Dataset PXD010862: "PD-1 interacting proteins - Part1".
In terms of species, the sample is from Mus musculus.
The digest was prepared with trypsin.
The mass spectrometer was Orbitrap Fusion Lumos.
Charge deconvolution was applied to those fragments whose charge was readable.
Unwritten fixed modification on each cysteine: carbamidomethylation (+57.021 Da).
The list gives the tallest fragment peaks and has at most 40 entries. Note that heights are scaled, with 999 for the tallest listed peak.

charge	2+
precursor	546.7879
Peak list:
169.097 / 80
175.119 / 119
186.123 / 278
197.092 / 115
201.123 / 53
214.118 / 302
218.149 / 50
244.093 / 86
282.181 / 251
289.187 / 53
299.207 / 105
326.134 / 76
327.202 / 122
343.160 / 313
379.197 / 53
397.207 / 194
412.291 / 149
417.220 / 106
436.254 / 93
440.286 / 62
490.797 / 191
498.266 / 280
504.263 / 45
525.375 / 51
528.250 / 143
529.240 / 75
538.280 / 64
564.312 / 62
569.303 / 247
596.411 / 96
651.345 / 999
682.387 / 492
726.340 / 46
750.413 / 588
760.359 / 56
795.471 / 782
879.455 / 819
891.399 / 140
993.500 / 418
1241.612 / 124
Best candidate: VNEVSQFAAK (prob. 99%)
Molecular formula: C48H77N13O16; Calculated mass: 1091.5611 Da; Precursor error: +0.1 ppm; Share of listed intensity explained: 51%; Cleavages seen: 8 of 9; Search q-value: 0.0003; From protein: Spectrin alpha chain, non-erythrocytic 1 (Sptan1, P16546); Protein positions: 205-214; Taxon: Mus musculus; Measured neutral mass: 1091.561 Da
Fragment matches:
  218.15 y2
  289.19 y3
  436.25 y4
  564.31 y5
  651.35 y6
  750.41 y7
  879.46 y8
  993.50 y9
  214.12 b2
  343.16 b3
  201.12 y2-17
  197.09 b2-17
  326.13 b3-17
  186.12 a2
  244.09 internal NE